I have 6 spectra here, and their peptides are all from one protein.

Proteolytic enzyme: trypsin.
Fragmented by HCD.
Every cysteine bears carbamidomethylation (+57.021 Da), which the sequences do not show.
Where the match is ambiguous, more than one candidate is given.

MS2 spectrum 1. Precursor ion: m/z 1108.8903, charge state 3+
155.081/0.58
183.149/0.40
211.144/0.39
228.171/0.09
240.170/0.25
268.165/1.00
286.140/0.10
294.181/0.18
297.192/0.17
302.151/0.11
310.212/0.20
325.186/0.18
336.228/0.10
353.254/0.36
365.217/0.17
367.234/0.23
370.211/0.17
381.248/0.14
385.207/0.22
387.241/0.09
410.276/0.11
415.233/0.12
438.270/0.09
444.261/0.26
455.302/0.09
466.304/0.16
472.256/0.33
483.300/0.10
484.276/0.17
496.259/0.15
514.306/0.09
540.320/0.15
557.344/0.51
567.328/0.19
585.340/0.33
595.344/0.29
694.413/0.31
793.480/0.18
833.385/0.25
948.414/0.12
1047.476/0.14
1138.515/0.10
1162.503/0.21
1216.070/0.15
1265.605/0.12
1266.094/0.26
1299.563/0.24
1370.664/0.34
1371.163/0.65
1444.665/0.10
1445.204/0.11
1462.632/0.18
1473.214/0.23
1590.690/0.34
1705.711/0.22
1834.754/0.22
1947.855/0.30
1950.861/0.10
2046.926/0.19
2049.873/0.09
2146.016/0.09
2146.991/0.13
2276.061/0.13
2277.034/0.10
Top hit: GPLIGFPIVGVEVVLEDGAYHDVDSSYMAFK
Reliability: 99%
Marked peaks: y2 (294.181); y3 (365.217); y4 (496.259); y7 (833.385); y8 (948.414); y9 (1047.476); y10 (1162.503); y11 (1299.563); y12 (1462.632); y14 (1590.690); y15 (1705.711); y16 (1834.754); y17 (1947.855); y18 (2046.926); y22++ (1216.070); y23++ (1265.605); y25++ (1370.664); b2 (155.081); b3 (268.165); b4 (381.248); b5 (438.270); b6 (585.340); b6-H2O (567.328); a3 (240.170); a4 (353.254); a5 (410.276); a6 (557.344); internal PL-CO (183.149); internal PL (211.144); internal GVE (286.140); internal GFP (302.151); internal PIV (310.212); internal PIVG (367.234); internal VGVE (385.207); internal IGFP (415.233); internal PIVGV (466.304); internal PIVGVE (595.344); y25++ 13C (1371.163)

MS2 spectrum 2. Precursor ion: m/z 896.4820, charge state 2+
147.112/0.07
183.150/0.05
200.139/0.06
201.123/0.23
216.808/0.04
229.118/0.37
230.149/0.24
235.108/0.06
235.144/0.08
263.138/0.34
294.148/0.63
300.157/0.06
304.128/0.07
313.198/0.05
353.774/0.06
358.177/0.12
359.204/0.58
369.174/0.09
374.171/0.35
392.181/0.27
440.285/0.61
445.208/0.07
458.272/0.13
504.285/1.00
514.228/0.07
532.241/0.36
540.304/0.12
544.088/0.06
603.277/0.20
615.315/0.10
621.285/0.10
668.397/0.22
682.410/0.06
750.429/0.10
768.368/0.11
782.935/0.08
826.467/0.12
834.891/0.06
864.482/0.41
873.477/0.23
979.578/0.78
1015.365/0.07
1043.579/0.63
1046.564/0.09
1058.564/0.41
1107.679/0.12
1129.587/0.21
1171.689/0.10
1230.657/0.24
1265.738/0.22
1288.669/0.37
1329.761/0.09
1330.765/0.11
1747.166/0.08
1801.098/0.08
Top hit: EVYASAKPTVLEPIM[Oxidation]K
Reliability: 90%
Alternatives: EVYSAAKPTVLEPIM[Oxidation]K (5%)
Marked peaks (best match): y1 (147.112); y2 (294.148); y4 (504.285); y9 (1043.579); y10 (1171.689); y12 (1329.761); b2 (229.118); b3 (392.181); b6 (621.285); b10 (1046.564); b12 (1288.669); y2-CH4SO (230.149); y4-CH4SO (440.285); y5-H2O (615.315); y6-CH4SO (682.410); y9-CH4SO (979.578); y10-CH4SO (1107.679); y12-CH4SO (1265.738); b3-H2O (374.171); b4-H2O (445.208); b5-H2O (532.241); b6-H2O (603.277); a2 (201.123); p-CH4SO++ (864.482); internal AK (200.139); internal YA (235.108); internal VY-CO (235.144); internal VY (263.138); internal PIM[Oxidation] (358.177); internal PTVLE (540.304); y12 13C (1330.765)

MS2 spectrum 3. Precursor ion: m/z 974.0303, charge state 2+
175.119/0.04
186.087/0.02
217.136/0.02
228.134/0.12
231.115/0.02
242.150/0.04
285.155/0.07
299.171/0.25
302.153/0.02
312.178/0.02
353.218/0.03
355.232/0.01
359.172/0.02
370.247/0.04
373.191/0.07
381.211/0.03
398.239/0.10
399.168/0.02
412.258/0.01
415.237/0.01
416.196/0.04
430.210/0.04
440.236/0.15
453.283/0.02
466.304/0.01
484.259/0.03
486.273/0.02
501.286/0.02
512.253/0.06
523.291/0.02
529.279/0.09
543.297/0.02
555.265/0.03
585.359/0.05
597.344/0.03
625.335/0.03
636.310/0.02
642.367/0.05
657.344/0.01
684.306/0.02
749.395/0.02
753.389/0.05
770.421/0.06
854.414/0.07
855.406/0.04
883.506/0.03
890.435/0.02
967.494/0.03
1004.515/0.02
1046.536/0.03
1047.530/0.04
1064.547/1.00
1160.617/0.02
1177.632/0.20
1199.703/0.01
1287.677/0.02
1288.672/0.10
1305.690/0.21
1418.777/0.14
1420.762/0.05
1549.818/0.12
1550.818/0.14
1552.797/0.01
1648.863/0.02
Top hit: LNAVMIQIPIGLEDQHR
Reliability: 99%
Marked peaks: y1 (175.119); y2 (312.178); y3 (440.236); y4 (555.265); y5 (684.306); y7 (854.414); y8 (967.494); y9 (1064.547); y10 (1177.632); y11 (1305.690); y12 (1418.777); y13 (1549.818); b2 (228.134); b3 (299.171); b4 (398.239); b5 (529.279); b6 (642.367); b7 (770.421); b8 (883.506); y9-H2O (1046.536); y9-NH3 (1047.530); y11-H2O (1287.677); y11-NH3 (1288.672); b4-NH3 (381.211); b5-NH3 (512.253); b6-NH3 (625.335); b7-NH3 (753.389); a4 (370.247); a5 (501.286); internal NA (186.087); internal VM (231.115); internal IQ (242.150); internal NAV (285.155); internal AVM (302.153); internal IQI (355.232); internal MIQ (373.191); internal AVMI (415.237); internal NAVM (416.196); internal MIQI (486.273); y13 13C (1550.818)

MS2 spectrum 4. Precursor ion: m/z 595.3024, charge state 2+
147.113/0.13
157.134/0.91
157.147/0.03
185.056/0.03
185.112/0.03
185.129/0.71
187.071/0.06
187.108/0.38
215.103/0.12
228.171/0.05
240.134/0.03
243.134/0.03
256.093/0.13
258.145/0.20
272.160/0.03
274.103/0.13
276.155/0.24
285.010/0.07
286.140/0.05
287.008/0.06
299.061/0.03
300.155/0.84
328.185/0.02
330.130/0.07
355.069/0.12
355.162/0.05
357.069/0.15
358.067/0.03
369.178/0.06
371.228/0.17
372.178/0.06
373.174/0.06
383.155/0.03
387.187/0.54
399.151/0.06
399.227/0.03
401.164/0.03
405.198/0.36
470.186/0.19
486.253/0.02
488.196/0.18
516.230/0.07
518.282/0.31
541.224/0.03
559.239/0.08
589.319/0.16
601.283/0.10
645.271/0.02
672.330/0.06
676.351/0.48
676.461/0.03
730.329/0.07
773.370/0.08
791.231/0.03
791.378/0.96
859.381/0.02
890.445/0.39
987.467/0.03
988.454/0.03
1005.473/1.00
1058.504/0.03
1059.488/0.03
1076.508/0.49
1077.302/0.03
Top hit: LADVDSAIEEK
Reliability: 99%
Marked peaks: y1 (147.113); y2 (276.155); y3 (405.198); y4 (518.282); y5 (589.319); y6 (676.351); y7 (791.378); y8 (890.445); y9 (1005.473); y10 (1076.508); b2 (185.129); b3 (300.155); b4 (399.227); b6 (601.283); y2-H2O (258.145); y3-H2O (387.187); y7-H2O (773.370); y9-H2O (987.467); y9-NH3 (988.454); y10-H2O (1058.504); y10-NH3 (1059.488); a2 (157.134); a3 (272.160); a4 (371.228); internal AD (187.071); internal DV-CO (187.108); internal DV (215.103); internal IE (243.134); internal DSA-H2O (256.093); internal DSA (274.103); internal ADV (286.140); internal DVD (330.130); internal IEE (372.178); internal VDSA (373.174); internal ADVD (401.164)

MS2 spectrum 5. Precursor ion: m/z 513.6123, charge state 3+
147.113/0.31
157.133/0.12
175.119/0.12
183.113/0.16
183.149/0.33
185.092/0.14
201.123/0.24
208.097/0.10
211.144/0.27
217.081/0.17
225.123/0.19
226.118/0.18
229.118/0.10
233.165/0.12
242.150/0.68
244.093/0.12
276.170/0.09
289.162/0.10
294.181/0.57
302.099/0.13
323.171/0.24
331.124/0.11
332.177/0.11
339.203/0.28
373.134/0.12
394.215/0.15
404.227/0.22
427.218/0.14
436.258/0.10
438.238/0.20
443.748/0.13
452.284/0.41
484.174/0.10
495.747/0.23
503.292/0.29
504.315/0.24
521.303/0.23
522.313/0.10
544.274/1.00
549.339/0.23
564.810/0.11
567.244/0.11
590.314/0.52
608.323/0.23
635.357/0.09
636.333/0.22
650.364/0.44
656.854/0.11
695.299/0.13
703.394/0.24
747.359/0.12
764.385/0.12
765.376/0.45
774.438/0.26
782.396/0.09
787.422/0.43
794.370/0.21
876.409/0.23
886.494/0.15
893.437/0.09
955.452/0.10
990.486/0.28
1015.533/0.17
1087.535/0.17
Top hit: IQPLPPQEDGAVFK
Reliability: 99%
Marked peaks: y1 (147.113); y2 (294.181); y5 (521.303); y6 (636.333); y7 (765.376); y8 (893.437); y9 (990.486); y9++ (495.747); y10 (1087.535); y10++ (544.274); b2 (242.150); b3 (339.203); b4 (452.284); b5 (549.339); y2-H2O (276.170); y7-H2O (747.359); y8-NH3 (876.409); b2-NH3 (225.123); internal PL-CO (183.149); internal PL (211.144); internal QP (226.118); internal DGA (244.093); internal EDG (302.099); internal PPQ (323.171); internal QED (373.134); internal QPLP (436.258); internal PPQED (567.244)

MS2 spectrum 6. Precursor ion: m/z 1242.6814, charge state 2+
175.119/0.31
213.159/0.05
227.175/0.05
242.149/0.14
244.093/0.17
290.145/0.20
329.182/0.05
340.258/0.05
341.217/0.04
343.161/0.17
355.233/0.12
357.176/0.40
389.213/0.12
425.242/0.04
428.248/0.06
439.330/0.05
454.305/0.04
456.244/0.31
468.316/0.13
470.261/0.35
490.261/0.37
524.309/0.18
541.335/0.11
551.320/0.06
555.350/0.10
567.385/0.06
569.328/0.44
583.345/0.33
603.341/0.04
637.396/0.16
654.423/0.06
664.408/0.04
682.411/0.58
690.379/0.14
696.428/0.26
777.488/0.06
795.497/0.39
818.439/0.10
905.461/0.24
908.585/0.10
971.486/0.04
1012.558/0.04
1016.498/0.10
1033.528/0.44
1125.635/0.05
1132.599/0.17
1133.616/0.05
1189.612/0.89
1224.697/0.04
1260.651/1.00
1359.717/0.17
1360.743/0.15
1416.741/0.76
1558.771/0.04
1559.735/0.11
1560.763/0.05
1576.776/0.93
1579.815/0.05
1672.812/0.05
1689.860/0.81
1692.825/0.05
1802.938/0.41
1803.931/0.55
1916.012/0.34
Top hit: VLDGAILLLCGVAGVQSQSITVDR
Reliability: 99%
Marked peaks: y1 (175.119); y2 (290.145); y3 (389.213); y4 (490.261); y5 (603.341); y6 (690.379); y7 (818.439); y8 (905.461); y9 (1033.528); y10 (1132.599); y11 (1189.612); y12 (1260.651); y13 (1359.717); y14 (1416.741); y15 (1576.776); y16 (1689.860); y17 (1802.938); y18 (1916.012); b2 (213.159); b5 (456.244); b6 (569.328); b7 (682.411); b8 (795.497); b9 (908.585); b11 (1125.635); b12 (1224.697); y9-NH3 (1016.498); y15-H2O (1558.771); y15-NH3 (1559.735); y16-NH3 (1672.812); b6-H2O (551.320); b7-H2O (664.408); b8-H2O (777.488); a5 (428.248); a6 (541.335); internal IL (227.175); internal GAI (242.149); internal DGA (244.093); internal QSI (329.182); internal ILL (340.258); internal GAIL (355.233); internal LDGA (357.176); y17 13C (1803.931)

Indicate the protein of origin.
Elongation factor G 2 (fusA2, Q6MP77, Bdellovibrio bacteriovorus).

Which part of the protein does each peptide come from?
VLDGAILLLCGVAGVQSQSITVDR (101-124), LNAVMIQIPIGLEDQHR (160-176), LADVDSAIEEK (221-231), IQPLPPQEDGAVFK (513-526), GPLIGFPIVGVEVVLEDGAYHDVDSSYMAFK (555-585), EVYASAKPTVLEPIMK (594-609).

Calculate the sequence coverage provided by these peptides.
113/702 residues (16%).